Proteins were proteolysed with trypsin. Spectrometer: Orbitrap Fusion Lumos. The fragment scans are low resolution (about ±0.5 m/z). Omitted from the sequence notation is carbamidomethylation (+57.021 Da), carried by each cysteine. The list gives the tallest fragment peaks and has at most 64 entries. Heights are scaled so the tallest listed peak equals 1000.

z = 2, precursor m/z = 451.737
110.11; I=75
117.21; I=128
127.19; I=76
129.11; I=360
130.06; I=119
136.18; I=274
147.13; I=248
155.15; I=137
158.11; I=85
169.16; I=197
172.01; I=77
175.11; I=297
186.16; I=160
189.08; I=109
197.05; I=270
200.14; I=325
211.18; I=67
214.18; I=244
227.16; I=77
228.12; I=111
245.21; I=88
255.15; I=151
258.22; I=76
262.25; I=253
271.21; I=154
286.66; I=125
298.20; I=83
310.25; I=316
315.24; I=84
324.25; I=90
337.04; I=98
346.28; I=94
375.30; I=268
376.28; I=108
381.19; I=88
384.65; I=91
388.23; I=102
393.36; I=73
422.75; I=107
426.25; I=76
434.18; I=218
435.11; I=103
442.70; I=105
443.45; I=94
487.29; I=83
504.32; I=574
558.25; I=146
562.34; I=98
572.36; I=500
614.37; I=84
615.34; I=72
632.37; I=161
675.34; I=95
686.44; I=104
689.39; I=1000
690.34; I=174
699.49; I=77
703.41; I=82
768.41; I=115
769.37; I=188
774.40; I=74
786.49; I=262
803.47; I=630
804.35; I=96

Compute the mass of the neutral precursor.
That works out to 901.459 Da: (m/z − 1.00728) × 2.

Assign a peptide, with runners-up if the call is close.
* VNGQEISR	confident, 99%

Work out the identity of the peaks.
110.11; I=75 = none
117.21; I=128 = none
127.19; I=76 = none
129.11; I=360 = none
130.06; I=119 = none
136.18; I=274 = none
147.13; I=248 = none
155.15; I=137 = none
158.11; I=85 = y1-NH3+
169.16; I=197 = none
172.01; I=77 = none
175.11; I=297 = y1+
186.16; I=160 = a2+
189.08; I=109 = none
197.05; I=270 = b2-NH3+
200.14; I=325 = none
211.18; I=67 = none
214.18; I=244 = b2+
227.16; I=77 = none
228.12; I=111 = none
245.21; I=88 = y2-NH3+
255.15; I=151 = none
258.22; I=76 = none
262.25; I=253 = y2+
271.21; I=154 = b3+
286.66; I=125 = none
298.20; I=83 = none
310.25; I=316 = none
315.24; I=84 = none
324.25; I=90 = none
337.04; I=98 = none
346.28; I=94 = none
375.30; I=268 = y3+
376.28; I=108 = none
381.19; I=88 = b4-H2O+
384.65; I=91 = none
388.23; I=102 = none
393.36; I=73 = y7-H2O++
422.75; I=107 = none
426.25; I=76 = none
434.18; I=218 = none
435.11; I=103 = none
442.70; I=105 = p-H2O++
443.45; I=94 = none
487.29; I=83 = y4-NH3+
504.32; I=574 = y4+
558.25; I=146 = none
562.34; I=98 = none
572.36; I=500 = none
614.37; I=84 = y5-H2O+
615.34; I=72 = none
632.37; I=161 = y5+
675.34; I=95 = none
686.44; I=104 = none
689.39; I=1000 = y6+
690.34; I=174 = y6+ isotope
699.49; I=77 = none
703.41; I=82 = none
768.41; I=115 = none
769.37; I=188 = none
774.40; I=74 = none
786.49; I=262 = none
803.47; I=630 = y7+
804.35; I=96 = y7+ isotope

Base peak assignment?
The ion at m/z 689.39 is y6+, corresponding to the last 6 residues (GQEISR), charge 1+.

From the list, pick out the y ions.
y1, y2, y3, y4, y5, y6 and y7.

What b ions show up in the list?
b2 and b3.